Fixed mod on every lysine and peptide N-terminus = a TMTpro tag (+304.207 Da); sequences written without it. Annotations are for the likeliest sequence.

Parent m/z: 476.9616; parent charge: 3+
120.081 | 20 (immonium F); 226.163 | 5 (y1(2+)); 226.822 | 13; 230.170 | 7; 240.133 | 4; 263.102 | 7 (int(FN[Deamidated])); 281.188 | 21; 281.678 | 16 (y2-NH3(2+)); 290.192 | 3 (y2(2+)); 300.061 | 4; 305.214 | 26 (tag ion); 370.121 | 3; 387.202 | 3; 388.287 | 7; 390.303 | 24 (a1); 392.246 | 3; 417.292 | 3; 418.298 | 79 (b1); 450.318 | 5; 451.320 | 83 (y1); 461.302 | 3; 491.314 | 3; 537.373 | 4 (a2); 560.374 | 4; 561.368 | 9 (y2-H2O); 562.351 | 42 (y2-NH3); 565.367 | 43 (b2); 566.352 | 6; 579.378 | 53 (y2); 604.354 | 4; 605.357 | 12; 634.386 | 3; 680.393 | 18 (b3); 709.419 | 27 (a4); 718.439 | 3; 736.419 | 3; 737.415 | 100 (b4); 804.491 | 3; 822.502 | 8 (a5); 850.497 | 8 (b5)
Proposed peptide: IFN[Deamidated]GIQK, near certain
Elemental formula: C54[13C]14H111N11[15N]4O17; Precursor error: -0.3 ppm; Cleavages seen: 6 of 6; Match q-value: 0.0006; Protein match: Trigger factor (tig, Q6MH01); Protein's organism: Bdellovibrio bacteriovorus; Observed mass: 1427.863 Da; Stretches of unproven order: none

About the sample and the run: Peptides were produced with trypsin as the protease. Acquisition instrument: Orbitrap Fusion Lumos.